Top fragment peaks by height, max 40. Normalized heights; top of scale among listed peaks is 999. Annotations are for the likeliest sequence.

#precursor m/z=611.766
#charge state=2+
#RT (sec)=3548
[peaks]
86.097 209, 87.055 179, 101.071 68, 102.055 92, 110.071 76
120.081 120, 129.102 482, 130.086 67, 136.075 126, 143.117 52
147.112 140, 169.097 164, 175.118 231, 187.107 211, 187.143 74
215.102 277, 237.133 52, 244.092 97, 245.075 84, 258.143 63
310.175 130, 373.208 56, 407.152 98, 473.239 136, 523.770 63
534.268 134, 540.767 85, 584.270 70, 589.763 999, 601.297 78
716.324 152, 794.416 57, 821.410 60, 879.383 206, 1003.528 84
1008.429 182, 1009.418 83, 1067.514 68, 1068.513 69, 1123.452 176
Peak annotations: 129.102 (y1-H2O), 215.102 (b2), 187.107 (a2), 879.383 (y6), 1008.429 (y7), 1123.452 (y8), 716.324 (y5), 147.112 (y1), 473.239 (y3), 310.175 (y2), 136.075 (imm(Y)), 407.152 (int(YDQ)), 102.055 (imm(E)), 601.297 (y4), 584.270 (y4-NH3), 101.071 (imm(Q)), 130.086 (y1-NH3)
Top hit: VDEYDQYYK (0.99)
Theoretical neutral mass: 1221.5190 Da
Share of listed intensity explained: 46%
Bond coverage: 8 of 8
Source protein: GPN-loop GTPase 1 (NPA3, P47122)
Precursor neutral mass: 1221.517 Da
Residues whose order the peaks leave open: none

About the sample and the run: The sample is from Saccharomyces cerevisiae. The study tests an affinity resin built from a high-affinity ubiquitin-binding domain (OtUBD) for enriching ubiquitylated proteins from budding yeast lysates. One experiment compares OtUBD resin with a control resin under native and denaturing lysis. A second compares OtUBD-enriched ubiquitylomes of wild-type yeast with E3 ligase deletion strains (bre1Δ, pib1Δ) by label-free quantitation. Sample details: material: whole cell lysate, affinity pulldown eluate; medium: YPD; time: mid-exponential phase. Digestion was done with trypsin. Acquisition instrument: Q Exactive.